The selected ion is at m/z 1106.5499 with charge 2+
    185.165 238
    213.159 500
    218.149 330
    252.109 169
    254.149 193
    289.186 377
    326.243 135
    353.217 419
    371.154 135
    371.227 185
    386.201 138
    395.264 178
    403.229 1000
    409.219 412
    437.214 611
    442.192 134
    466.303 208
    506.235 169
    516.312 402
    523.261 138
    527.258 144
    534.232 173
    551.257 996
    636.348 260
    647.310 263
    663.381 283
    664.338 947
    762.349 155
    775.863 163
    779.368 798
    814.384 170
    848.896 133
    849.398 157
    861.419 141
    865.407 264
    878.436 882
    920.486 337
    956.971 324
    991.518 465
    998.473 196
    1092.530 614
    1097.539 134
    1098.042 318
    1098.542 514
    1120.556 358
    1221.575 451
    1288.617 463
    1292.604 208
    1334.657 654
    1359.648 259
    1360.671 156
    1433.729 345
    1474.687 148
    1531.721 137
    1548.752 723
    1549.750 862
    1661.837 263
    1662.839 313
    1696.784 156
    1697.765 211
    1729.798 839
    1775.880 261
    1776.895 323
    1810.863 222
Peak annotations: -
Peptide matches: none found

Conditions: Organisms in this study: Homo sapiens and Mus musculus. The peptides result from digestion with trypsin. Instrument = Q Exactive.